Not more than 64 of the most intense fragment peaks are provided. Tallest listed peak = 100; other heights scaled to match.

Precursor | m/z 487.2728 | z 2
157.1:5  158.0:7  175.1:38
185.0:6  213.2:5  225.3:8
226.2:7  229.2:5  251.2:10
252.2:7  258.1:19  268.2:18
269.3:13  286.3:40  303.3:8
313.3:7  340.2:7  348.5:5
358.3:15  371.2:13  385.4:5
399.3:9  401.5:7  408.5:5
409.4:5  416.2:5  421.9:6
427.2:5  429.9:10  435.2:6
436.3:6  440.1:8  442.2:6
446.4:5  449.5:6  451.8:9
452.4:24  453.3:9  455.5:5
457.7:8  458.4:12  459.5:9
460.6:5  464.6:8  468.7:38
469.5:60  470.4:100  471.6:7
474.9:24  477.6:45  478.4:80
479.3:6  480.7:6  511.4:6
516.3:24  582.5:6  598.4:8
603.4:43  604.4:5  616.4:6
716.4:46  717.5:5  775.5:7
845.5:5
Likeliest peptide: TGVISGTPNK, good, 90%
Molecular formula: C41H72N12O15
Theoretical neutral mass: 972.5240 Da
Precursor mass error: +7.2 ppm
Precursor neutral mass: 972.531 Da
Residues the ladder does not order: T1-V3, G6-T7, P8-K10
Fragment ions:
258.1: b3
340.2: y3-H2O
358.3: y3
371.2: b4
399.3: y8-H2O++
442.2: y4-NH3
458.4: b5
478.4: p-H2O++
516.3: y5
598.4: b7-H2O
603.4: y6
604.4: y6 iso1
616.4: b7
716.4: y7
717.5: y7 iso1

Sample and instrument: Organisms in this study: Bathymodiolus thermophilus and Bathymodiolus azoricus. The sample: material: gill tissue. The peptides result from digestion with trypsin. Low-resolution MS/MS; allow 0.5 m/z on fragment masses.